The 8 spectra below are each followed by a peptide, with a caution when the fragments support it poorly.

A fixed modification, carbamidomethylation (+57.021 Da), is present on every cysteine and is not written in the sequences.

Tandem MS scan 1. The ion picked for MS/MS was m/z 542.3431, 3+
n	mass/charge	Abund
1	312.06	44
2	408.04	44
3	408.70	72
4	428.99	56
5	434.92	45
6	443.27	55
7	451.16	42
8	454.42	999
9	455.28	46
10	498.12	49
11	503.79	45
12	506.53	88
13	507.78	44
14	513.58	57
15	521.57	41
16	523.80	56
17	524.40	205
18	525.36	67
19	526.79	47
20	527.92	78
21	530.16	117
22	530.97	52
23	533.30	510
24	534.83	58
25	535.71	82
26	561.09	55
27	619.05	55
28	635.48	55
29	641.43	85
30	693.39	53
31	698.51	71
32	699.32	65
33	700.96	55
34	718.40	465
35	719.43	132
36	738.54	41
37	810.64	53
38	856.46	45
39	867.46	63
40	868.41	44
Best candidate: ITHAPVVPPVLVALAK
Certainty: 90%
Theoretical neutral mass: 1624.0076 Da
Precursor error: -0.1 ppm
Share of listed intensity explained: 41%
Source protein: 4-coumarate--CoA ligase (KP509_25G005600, A0A8T2RMJ8)
Protein positions: 312-327
Order taken from the database: I1-V6, P9-V10, L11-K16
Assigned peaks:
810.64 y_8
454.42 y_9++
503.79 y_10++
718.40 b_7
506.53 b_10++
719.43 b_7 isotope

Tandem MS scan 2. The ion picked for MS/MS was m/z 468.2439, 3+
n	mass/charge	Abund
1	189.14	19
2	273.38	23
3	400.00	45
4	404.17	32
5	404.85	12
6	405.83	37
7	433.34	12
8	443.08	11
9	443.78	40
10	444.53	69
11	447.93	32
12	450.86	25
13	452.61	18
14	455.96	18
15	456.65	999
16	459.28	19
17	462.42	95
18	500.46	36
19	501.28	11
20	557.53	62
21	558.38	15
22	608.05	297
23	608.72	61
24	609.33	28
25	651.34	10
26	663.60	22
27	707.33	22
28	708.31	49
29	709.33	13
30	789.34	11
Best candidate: STTNLPEDLKER
Certainty: 99%
Theoretical neutral mass: 1401.7100 Da
Precursor error: -0.1 ppm
Share of listed intensity explained: 29%
Source protein: NAD-dependent epimerase/dehydratase domain-containing protein (KP509_26G018800, A0A8T2RKH5)
Protein positions: 376-387
Order taken from the database: S1-T2, P6-D8, L9-R12
Assigned peaks:
273.38 y_4++
443.78 y_7++
500.46 y_8++
557.53 y_9++
608.05 y_10++
405.83 y_10+++
404.17 b_4
462.42 p-H2O+++

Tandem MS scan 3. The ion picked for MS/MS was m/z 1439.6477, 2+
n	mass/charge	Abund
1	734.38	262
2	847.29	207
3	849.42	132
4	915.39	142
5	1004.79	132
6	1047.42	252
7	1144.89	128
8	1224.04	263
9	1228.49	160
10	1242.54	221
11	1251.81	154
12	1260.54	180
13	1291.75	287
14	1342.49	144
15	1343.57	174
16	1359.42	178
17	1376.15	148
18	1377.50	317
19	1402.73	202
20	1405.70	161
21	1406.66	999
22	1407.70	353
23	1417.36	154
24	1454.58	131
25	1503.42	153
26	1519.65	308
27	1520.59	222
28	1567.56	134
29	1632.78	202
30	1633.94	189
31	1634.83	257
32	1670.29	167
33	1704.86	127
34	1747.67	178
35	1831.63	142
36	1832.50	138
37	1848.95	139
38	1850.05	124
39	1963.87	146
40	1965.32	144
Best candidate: LGAVNDDDDDTDLIDEDSLLTEEDLK
Certainty: 90%
Theoretical neutral mass: 2877.2775 Da
Precursor error: +1.2 ppm
Share of listed intensity explained: 59%
Source protein: Anamorsin homolog (KP509_30G069000, A0A8T2R4K3)
Protein positions: 153-178
Order taken from the database: L1-D9, E16-D17, S18-L19, T21-K26
Assigned peaks:
734.38 y_6
847.29 y_7
1047.42 y_9
1291.75 y_11
1406.66 y_12
1519.65 y_13
1632.78 y_14
1747.67 y_15
1848.95 y_16
1963.87 y_17
915.39 b_9
1359.42 b_13
1831.63 b_17
1228.49 b_12-H2O
1342.49 b_13-NH3
1454.58 b_14-H2O
1407.70 y_12 isotope
1520.59 y_13 isotope
1633.94 y_14 isotope
1832.50 b_17 isotope
1850.05 y_16 isotope

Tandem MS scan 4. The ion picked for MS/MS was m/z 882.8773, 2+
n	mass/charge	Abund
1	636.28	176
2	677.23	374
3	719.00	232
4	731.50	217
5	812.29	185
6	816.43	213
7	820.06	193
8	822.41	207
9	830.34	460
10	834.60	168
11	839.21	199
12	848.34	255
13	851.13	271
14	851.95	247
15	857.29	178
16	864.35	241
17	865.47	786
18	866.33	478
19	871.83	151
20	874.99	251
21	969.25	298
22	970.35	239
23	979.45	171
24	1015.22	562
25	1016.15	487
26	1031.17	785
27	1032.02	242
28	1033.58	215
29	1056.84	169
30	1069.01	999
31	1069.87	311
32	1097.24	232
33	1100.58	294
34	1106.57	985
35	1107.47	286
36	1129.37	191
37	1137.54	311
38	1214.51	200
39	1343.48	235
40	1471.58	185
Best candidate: M(ox)FGAEDEFGEAAIM(ox)SK
Certainty: 60%
Assigned peaks:
636.28 y_6
822.41 y_8
969.25 y_9
1129.37 b_10

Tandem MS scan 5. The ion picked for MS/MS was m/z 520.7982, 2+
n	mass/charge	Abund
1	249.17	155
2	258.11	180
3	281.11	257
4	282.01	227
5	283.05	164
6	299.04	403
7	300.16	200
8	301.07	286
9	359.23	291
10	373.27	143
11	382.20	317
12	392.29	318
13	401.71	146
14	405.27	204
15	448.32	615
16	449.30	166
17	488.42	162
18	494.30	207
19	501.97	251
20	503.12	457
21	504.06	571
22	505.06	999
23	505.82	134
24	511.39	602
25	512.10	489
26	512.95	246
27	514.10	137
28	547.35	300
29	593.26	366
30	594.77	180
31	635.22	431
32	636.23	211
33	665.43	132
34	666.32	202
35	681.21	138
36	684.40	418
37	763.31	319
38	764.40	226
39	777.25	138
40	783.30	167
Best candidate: SGIVHVPFGK
Certainty: 90%
Theoretical neutral mass: 1039.5815 Da
Precursor error: +0.4 ppm
Share of listed intensity explained: 26%
Source protein: Ribosomal protein (KP509_36G042400, A0A8T2QBD8)
Protein positions: 280-289
Order taken from the database: S1-I3, P7-K10
Assigned peaks:
448.32 y_4
547.35 y_5
684.40 y_6
392.29 y_7++
258.11 b_3
494.30 b_5
593.26 b_6
512.10 p-H2O++
449.30 y_4 isotope

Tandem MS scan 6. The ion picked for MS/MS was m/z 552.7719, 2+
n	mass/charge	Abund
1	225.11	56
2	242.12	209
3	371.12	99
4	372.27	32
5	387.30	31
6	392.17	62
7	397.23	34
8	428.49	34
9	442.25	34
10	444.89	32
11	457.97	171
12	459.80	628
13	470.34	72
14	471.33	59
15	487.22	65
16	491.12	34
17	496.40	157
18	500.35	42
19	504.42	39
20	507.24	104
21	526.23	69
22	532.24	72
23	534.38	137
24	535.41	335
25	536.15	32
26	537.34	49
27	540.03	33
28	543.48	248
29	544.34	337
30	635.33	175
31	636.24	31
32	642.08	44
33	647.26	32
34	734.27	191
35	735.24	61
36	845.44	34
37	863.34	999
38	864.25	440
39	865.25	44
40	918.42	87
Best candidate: LQEVQDNMK
Certainty: 99%
Theoretical neutral mass: 1103.5281 Da
Precursor error: +1.0 ppm
Share of listed intensity explained: 55%
Source protein: protein-disulfide reductase (KP509_32G016200, A0A8T2QR32)
Protein positions: 493-501
Order taken from the database: N7-K9
Assigned peaks:
392.17 y_3
507.24 y_4
635.33 y_5
734.27 y_6
863.34 y_7
496.40 y_8++
242.12 b_2
371.12 b_3
470.34 b_4
845.44 y_7-H2O
225.11 b_2-NH3
442.25 a_4
543.48 p-H2O++
372.27 b_3 isotope
636.24 y_5 isotope
735.24 y_6 isotope
864.25 y_7 isotope

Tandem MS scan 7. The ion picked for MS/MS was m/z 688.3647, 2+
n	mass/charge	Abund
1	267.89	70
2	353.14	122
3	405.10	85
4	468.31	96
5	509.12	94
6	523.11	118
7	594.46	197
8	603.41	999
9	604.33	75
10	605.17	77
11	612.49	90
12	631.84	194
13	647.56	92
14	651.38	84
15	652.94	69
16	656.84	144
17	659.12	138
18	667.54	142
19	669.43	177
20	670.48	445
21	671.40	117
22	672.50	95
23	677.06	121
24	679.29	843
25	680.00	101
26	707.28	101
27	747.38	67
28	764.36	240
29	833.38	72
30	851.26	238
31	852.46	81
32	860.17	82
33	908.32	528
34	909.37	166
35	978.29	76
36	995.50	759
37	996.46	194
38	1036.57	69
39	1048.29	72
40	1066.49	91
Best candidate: LGPISGSGPTAQYK
Certainty: 99%
Theoretical neutral mass: 1374.7143 Da
Precursor error: +0.4 ppm
Share of listed intensity explained: 74%
Source protein: Allene oxide synthase (KP509_07G099700, A0A8T2UHV9)
Protein positions: 539-552
Order taken from the database: P9-T10, A11-Q12, Y13-K14
Assigned peaks:
509.12 y_4
707.28 y_6
764.36 y_7
851.26 y_8
908.32 y_9
995.50 y_10
603.41 y_12++
631.84 y_13++
267.89 b_3
468.31 b_5
612.49 b_7
669.43 b_8
1066.49 b_12
747.38 y_7-NH3
833.38 y_8-H2O
978.29 y_10-NH3
651.38 b_8-H2O
1048.29 b_12-H2O
353.14 a_4
594.46 y_12-H2O++ or b_7-H2O
679.29 p-H2O++
852.46 y_8 isotope
909.37 y_9 isotope
996.46 y_10 isotope

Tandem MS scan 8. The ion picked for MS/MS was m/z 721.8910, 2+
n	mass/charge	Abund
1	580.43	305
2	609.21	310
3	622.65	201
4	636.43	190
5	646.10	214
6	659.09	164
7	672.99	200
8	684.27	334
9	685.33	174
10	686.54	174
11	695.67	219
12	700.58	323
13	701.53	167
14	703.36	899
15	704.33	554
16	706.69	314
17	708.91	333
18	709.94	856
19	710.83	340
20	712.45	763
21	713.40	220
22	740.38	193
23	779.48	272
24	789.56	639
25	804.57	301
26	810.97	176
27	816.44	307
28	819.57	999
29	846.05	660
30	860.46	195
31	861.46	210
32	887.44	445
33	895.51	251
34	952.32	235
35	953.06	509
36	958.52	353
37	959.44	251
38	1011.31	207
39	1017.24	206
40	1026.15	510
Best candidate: EELLAALGLQEEK
Certainty: 90%
Theoretical neutral mass: 1441.7664 Da
Precursor error: +0.7 ppm
Share of listed intensity explained: 21%
Order taken from the database: E1-L4, L9-K13
Assigned peaks:
646.10 y_5
703.36 y_6
816.44 y_7
887.44 y_8
958.52 y_9
740.38 b_7
779.48 b_8-H2O
959.44 y_9 isotope

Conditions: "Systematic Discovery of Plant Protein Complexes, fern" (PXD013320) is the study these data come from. Derived from Ceratopteris richardii. The proteins were cleaved with trypsin. Instrument | Orbitrap Fusion. Fragment m/z values are accurate only to about 0.5.